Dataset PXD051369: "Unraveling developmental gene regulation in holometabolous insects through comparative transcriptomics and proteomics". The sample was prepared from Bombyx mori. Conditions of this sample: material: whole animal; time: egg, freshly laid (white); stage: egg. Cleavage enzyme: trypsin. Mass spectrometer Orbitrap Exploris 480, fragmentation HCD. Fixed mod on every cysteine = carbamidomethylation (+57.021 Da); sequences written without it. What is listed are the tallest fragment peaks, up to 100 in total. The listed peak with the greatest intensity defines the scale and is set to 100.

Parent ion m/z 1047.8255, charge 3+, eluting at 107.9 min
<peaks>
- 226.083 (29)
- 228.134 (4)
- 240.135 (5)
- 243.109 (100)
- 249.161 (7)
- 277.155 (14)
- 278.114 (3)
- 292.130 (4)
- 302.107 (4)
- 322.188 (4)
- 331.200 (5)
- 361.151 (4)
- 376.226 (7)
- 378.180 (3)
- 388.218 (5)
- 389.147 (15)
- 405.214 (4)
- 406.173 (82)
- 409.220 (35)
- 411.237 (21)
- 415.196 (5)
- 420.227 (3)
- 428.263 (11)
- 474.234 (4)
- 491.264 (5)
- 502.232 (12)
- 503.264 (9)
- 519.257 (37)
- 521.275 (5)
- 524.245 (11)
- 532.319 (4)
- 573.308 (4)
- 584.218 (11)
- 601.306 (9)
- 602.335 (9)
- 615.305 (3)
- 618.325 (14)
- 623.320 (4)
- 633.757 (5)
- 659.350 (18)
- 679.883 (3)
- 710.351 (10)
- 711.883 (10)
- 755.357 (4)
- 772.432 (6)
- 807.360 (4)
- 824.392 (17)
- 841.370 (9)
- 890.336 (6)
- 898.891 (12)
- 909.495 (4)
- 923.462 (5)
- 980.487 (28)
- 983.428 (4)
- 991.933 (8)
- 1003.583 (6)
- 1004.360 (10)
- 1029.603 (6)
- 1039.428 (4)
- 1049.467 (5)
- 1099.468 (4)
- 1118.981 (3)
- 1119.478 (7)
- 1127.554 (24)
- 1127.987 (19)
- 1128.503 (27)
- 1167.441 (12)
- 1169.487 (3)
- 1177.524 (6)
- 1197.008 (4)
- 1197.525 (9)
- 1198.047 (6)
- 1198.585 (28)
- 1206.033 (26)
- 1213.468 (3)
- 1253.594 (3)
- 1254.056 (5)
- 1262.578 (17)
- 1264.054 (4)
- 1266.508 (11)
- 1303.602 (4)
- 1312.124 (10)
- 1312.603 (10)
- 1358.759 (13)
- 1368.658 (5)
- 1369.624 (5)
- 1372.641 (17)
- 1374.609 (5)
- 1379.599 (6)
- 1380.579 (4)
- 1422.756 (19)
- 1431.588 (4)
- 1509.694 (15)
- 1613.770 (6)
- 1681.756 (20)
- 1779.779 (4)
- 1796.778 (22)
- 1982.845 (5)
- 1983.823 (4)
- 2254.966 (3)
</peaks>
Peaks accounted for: none made
Candidates, best first: unassigned
Measured neutral mass: 3140.455 Da